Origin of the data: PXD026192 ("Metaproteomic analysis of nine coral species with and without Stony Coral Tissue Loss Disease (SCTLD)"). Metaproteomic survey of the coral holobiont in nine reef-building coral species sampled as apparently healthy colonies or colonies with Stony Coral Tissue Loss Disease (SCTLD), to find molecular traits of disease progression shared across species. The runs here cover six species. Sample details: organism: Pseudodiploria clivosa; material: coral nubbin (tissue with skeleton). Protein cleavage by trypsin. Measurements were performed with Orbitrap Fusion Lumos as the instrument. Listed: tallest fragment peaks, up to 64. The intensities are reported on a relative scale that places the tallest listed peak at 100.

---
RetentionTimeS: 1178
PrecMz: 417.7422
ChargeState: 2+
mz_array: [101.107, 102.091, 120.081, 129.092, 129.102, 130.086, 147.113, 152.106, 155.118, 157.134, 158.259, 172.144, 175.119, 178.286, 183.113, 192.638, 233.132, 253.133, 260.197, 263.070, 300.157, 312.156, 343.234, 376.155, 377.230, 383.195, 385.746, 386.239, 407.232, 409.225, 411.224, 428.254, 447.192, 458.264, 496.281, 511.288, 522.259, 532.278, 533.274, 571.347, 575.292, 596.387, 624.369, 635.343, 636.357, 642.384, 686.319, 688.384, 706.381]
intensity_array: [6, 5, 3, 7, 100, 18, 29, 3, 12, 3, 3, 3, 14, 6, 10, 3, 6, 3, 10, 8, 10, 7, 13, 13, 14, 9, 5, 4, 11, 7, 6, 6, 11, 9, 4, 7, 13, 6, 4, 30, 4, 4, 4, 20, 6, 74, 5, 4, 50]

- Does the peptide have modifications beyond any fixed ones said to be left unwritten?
  Yes, it carries oxidation on M5.

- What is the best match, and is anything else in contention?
  KALDM[Oxidation]IK (confidence 99%)

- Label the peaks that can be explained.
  {"y1-H2O+": 129.102, "y6-CH4SO+": 642.384, "y6+": 706.381, "y5-CH4SO+": 571.347, "y1+": 147.113, "y5+": 635.343, "y1-NH3+": 130.086, "LDM[Oxidation] internal": 376.155, "y3-CH4SO+": 343.234, "y4+": 522.259, "ALDM[Oxidation] internal": 447.192, "y3+": 407.232, "ALD internal": 300.157, "b2-NH3+": 183.113, "y2+": 260.197, "y4-CH4SO+": 458.264, "precursor-NH3++": 409.225, "b5-CH4SO+": 511.288, "b4-NH3+": 411.224, "a1+": 101.107, "b4+": 428.254, "b5+": 575.292, "b6-CH4SO+": 624.369, "a2+": 172.144}